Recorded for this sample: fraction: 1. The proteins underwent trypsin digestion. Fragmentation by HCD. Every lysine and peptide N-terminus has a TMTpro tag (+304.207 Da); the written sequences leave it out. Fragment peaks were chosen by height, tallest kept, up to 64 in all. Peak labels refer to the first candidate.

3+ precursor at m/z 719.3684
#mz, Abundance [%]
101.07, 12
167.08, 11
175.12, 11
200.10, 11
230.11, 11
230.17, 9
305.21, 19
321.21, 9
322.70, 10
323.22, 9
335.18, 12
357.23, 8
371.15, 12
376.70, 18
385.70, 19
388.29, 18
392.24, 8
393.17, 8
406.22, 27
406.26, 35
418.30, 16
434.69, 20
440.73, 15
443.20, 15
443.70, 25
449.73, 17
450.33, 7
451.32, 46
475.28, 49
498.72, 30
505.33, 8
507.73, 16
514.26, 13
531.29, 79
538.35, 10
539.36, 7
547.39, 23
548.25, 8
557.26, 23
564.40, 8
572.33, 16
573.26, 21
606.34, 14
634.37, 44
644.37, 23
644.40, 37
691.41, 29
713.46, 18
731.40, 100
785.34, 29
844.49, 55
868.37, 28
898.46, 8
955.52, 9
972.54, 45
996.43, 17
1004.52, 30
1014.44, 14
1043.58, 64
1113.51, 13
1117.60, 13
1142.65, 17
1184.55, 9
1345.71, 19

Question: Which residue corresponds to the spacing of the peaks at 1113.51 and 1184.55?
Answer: Here the gap is 71.04, a match for alanine (A) with its residue mass of 71.04.

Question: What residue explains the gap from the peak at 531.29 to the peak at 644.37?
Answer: Between the peaks lies a gap of 113.08, matching leucine or isoleucine (L/I), for which the residue mass is 113.08.

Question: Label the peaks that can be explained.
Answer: 175.12 y1+ +R | 531.29 y5+ | 644.37 y6+ +L | 731.40 y7+ +S | 844.49 y8+ +L | 972.54 y9+ +Q | 1043.58 y10+ +A | 1142.65 y11+ +V | 392.24 b1+ +S | 573.26 b2+ +T[Phospho] | 785.34 b4+ +PD | 1014.44 b6+ +TQ | 1113.51 b7+ +V | 1184.55 b8+ +A | 514.26 y5-NH3+ | 955.52 y9-NH3+ | 475.28 b2-H3PO4+ | 572.33 b3-H3PO4+ | 868.37 b5-H2O+ | 996.43 b6-H2O+ | 200.10 internal AQ | 230.11 internal TQ | 101.07 immonium Q | 305.21 whole tag

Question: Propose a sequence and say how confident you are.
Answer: ST[Phospho]PDTQVAQLSLPTASR (confident, 98%)

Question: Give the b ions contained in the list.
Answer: b1, b2, b4, b6, b7 and b8.

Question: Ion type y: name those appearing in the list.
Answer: y1, y5, y6, y7, y8, y9, y10 and y11.